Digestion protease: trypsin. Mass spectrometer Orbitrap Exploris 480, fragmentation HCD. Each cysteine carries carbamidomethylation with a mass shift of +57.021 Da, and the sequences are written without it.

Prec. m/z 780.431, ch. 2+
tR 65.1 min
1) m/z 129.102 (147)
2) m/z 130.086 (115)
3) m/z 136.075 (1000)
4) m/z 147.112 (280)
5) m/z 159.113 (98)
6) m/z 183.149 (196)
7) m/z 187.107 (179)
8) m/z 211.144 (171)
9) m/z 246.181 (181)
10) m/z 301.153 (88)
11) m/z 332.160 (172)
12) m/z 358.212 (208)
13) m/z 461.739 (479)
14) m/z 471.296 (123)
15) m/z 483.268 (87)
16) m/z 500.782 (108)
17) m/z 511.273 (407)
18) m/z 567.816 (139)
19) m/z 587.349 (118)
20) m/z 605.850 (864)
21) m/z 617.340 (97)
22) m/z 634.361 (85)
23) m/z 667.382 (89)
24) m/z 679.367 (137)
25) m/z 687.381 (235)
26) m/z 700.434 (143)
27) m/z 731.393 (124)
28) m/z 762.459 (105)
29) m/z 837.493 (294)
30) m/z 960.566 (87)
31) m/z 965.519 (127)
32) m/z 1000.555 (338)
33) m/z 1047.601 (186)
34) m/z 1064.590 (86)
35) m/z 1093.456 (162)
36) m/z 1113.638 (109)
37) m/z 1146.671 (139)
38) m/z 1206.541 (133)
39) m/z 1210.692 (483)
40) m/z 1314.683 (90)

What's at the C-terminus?
K = lysine.

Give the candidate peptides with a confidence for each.
VSYPIYHINNIVK, 99%

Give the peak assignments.
y(1) at 147.112; y(2) at 246.181; y(5) at 587.349; y(6) at 700.434; y(7) at 837.493; y(8) at 1000.555; y(8)(2+) at 500.782; y(9) at 1113.638; y(10) at 1210.692; y(10)(2+) at 605.850; y(11)(2+) at 687.381; b(2) at 187.107; b(11) at 1314.683; y(1)-H2O at 129.102; y(1)-NH3 at 130.086; b(3)-H2O at 332.160; a(2) at 159.113; internal PI-CO at 183.149; internal PI at 211.144; Imm-Y at 136.075

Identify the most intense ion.
You are looking at Imm-Y at m/z 136.075, which corresponds to the immonium ion of tyrosine.

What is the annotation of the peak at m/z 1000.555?
At m/z 1000.555 the ion is y(8), which denotes the last 8 residues (YHINNIVK), charge 1+.

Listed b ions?
b2 and b11.